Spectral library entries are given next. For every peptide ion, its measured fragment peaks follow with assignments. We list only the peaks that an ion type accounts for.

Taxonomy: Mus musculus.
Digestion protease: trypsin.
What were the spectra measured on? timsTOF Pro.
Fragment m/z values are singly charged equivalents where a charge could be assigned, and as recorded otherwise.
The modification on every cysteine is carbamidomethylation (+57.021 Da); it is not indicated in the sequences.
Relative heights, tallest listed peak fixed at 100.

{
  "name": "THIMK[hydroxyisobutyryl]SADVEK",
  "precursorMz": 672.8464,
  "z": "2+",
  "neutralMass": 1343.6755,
  "peaks": [[1344.684, 100, "p"], [993.493, 5, "y8"], [1106.580, 4, "y9"], [1243.632, 3, "y10"], [352.200, 2, "b3"], [862.451, 2, "y7"], [648.324, 2, "y6"], [697.373, 1, "b5"]]
}
Match probability: 90%

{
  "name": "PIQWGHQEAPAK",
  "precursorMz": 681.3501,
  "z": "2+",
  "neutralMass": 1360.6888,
  "peaks": [[1361.693, 100, "p"], [1151.555, 5, "y10"], [1047.498, 3, "b9"], [837.418, 3, "y8"], [1134.535, 2, "y10-NH3"], [1023.500, 2, "y9"], [976.462, 2, "b8"], [1264.642, 2, "y11"], [339.200, 1, "b3"], [780.398, 1, "y7"], [315.200, 1, "y3"]]
}
Match probability: 99%

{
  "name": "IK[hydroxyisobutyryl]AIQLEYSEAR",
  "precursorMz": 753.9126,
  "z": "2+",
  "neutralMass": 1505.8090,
  "peaks": [[1506.818, 100, "p"], [1179.606, 15, "y10"], [995.479, 10, "y8"], [399.260, 8, "b3"], [1108.562, 8, "y9"], [867.422, 7, "y7"], [1393.744, 4, "y11"], [640.403, 4, "b5"], [625.295, 4, "y5"], [328.223, 3, "b2"], [512.343, 2, "b4"], [462.232, 1, "y4"]]
}
Match probability: 90%